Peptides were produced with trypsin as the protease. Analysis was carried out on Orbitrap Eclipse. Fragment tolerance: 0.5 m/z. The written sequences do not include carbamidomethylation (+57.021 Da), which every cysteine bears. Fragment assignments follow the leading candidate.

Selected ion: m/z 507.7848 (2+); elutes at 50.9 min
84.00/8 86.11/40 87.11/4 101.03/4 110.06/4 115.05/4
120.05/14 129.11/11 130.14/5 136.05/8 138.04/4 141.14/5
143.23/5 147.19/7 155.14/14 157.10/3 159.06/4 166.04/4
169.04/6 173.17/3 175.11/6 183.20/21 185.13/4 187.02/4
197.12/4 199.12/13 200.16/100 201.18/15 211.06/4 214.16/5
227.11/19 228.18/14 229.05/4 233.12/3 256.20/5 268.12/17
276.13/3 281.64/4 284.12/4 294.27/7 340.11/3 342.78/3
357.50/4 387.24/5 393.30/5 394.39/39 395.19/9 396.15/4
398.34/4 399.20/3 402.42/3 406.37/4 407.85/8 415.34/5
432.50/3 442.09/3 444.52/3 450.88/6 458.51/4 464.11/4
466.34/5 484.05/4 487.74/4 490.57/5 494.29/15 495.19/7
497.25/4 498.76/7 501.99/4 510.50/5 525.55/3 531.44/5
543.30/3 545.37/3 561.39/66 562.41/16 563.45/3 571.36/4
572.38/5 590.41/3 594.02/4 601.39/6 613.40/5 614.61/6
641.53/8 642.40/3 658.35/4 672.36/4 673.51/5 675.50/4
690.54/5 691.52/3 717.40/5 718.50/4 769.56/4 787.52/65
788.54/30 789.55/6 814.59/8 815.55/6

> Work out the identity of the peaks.
147.19 y1 +K, 294.27 y2 +F, 393.30 y3 +V, 561.39 y5 +PA, 787.52 y7 +PE, 394.39 y7²⁺, 129.11 y1-H2O, 211.06 b2-NH3, 200.16 a2, 86.11 imm(L/I), 120.05 imm(F), 562.41 y5 13C, 788.54 y7 13C

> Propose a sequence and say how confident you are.
NLPEPAVFK
Confidence in the match: 0.99

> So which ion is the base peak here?
The annotation at m/z 200.16 is a2, which stands for the first 2 residues (NL), charge 1+, minus CO.

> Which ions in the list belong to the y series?
y1, y2, y3, y5 and y7.